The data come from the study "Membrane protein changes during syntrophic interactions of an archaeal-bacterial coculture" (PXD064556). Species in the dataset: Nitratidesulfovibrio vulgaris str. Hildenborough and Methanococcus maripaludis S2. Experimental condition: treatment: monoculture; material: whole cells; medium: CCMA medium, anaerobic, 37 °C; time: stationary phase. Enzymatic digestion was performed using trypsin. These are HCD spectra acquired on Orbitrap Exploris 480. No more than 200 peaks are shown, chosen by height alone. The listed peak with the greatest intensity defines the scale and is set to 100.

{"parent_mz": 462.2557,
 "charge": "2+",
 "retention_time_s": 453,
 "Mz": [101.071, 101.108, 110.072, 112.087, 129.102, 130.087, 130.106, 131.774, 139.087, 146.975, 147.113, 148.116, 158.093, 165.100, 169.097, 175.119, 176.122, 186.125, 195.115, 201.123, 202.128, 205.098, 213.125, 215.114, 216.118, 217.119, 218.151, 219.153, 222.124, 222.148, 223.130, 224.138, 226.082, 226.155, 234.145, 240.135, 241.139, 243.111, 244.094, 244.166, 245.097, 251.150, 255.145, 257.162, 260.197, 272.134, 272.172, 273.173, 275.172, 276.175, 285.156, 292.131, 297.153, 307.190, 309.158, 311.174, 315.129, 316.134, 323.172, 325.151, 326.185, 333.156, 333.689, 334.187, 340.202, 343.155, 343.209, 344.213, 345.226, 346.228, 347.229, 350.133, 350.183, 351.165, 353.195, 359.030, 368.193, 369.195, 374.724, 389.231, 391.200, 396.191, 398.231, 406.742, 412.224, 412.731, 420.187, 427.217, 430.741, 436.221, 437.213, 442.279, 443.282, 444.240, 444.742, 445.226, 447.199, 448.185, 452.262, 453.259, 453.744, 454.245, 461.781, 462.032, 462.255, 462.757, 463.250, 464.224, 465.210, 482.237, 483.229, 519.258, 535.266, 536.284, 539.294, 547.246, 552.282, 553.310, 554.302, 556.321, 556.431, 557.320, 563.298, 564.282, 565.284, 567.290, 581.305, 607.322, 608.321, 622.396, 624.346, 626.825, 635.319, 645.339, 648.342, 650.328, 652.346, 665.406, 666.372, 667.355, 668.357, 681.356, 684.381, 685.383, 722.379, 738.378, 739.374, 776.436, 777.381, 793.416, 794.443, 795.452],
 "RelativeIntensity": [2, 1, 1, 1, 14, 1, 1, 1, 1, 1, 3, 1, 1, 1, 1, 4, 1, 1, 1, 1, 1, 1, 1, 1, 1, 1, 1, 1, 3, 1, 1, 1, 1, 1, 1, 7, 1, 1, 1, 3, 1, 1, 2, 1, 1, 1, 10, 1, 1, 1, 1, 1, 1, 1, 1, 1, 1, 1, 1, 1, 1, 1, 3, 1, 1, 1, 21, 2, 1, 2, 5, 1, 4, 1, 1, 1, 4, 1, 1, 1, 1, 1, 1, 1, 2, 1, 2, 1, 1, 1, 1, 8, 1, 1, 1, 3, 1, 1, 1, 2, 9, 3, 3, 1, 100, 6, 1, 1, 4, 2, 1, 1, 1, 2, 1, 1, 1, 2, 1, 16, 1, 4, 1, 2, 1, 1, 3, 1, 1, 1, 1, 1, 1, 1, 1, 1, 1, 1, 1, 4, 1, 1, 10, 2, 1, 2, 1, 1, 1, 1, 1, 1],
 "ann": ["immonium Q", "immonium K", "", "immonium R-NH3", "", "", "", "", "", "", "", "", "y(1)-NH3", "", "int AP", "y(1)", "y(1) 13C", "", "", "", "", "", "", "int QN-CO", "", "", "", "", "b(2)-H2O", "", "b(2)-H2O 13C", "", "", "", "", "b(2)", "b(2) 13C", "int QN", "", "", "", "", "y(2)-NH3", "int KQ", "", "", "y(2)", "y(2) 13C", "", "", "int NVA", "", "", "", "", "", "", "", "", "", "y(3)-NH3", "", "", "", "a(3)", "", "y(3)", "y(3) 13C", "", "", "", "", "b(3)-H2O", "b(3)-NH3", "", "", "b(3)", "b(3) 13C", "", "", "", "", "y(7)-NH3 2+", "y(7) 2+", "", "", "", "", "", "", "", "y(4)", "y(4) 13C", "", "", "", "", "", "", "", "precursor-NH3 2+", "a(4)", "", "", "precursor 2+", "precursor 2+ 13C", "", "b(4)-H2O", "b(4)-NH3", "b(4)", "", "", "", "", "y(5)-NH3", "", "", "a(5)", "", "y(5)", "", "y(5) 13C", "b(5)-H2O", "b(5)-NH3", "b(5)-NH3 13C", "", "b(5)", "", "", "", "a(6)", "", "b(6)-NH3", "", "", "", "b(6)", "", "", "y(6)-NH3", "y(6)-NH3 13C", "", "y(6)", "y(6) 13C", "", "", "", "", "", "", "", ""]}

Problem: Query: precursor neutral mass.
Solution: Mass (neutral) 922.497 Da, computed as (m/z − 1.00728) × 2.

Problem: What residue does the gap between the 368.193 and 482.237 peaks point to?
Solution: A residue mass of 114.043, that of asparagine (N), matches the observed gap of 114.044.

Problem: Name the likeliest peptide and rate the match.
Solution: (pyro)-QKQNVAPR - near certain

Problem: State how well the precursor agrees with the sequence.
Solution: The mass error is -1.7 ppm, as the calculated m/z is 462.2565.

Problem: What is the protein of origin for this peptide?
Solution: Small ribosomal subunit protein uS19 (rps19, Q6LX07, Methanococcus maripaludis), residues 19 to 26.

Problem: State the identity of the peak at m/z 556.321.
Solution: mz=556.321; ion=y(5); description=the last 5 residues (NVAPR), charge 1+